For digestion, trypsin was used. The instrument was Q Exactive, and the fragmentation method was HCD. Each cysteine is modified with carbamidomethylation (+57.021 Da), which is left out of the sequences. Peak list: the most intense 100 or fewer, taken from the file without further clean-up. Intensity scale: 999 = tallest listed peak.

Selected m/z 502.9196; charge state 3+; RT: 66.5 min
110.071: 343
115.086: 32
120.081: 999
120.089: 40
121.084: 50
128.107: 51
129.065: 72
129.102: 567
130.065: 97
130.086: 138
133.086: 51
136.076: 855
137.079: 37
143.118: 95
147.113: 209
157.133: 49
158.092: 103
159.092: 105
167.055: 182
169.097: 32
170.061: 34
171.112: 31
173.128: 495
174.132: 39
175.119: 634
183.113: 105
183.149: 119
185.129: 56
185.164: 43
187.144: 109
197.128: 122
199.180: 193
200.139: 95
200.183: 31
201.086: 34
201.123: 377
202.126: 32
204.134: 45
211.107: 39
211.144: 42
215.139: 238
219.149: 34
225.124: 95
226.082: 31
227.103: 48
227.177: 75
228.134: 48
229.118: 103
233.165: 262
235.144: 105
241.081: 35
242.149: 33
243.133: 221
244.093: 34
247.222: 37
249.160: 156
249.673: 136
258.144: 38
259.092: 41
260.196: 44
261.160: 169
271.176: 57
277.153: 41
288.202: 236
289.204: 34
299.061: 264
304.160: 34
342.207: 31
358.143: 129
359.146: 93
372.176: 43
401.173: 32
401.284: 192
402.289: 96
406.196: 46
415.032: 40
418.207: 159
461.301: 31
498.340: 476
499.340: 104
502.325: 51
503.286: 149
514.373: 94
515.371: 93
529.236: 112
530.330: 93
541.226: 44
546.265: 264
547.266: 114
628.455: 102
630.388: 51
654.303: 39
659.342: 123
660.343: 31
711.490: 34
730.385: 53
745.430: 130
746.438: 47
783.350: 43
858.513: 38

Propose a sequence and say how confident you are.
ELYLEEALQNER 99%

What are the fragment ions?
m/z 136.076: imm(Y)
m/z 175.119: y_1
m/z 546.265: y_4
m/z 215.139: a_2
m/z 243.133: b_2
m/z 418.207: y_3
m/z 659.342: y_5
m/z 547.266: y_4 13C
m/z 529.236: y_4-NH3
m/z 158.092: y_1-NH3
m/z 225.124: b_2-H2O
m/z 730.385: y_6
m/z 406.196: b_3
m/z 372.176: int LEE
m/z 137.079: imm(Y) 13C
m/z 304.160: y_2
m/z 401.173: y_3-NH3
m/z 660.343: y_5 13C

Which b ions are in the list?
b2 and b3.

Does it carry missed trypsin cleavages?
Zero missed sites.